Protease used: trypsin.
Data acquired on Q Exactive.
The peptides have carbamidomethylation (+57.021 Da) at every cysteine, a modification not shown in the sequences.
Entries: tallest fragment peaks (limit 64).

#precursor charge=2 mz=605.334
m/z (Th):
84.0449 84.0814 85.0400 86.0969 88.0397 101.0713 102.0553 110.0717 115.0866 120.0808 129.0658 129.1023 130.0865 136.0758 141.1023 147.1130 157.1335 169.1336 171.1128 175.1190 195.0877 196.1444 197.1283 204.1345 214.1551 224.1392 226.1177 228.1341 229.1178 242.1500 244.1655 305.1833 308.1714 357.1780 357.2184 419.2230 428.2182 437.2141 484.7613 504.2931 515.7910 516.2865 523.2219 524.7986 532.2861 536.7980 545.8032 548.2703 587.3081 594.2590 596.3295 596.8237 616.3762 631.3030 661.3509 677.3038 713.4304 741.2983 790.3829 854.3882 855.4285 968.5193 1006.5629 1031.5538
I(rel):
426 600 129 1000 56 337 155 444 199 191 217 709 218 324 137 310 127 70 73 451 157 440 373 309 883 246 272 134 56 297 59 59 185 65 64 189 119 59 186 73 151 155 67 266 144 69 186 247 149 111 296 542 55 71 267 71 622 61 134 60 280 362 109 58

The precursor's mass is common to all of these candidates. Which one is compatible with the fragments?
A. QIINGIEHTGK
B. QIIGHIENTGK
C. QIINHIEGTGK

Result: B, QIIGHIENTGK. Matches among the b and y ions: 9 for A, 12 for B and 9 for C.

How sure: secure, 99%
Identified fragments:
- 84.04: E-H2O immonium
- 84.08: K-NH3 immonium
- 86.10: L/I immonium
- 101.07: a1
- 102.06: E immonium
- 110.07: H immonium
- 129.10: y1-H2O
- 130.09: y1-NH3
- 147.11: y1
- 171.11: internal IG
- 195.09: internal GH
- 204.13: y2
- 214.16: a2
- 224.14: b2-H2O
- 242.15: b2
- 305.18: y3
- 308.17: internal IGH
- 357.18: internal IEN
- 419.22: y4
- 428.22: y8++
- 437.21: internal GHIE
- 484.76: y9++
- 532.29: b10++
- 548.27: y5
- 596.33: parent-H2O++
- 596.82: parent-NH3++
- 661.35: y6
- 855.43: y8
- 968.52: y9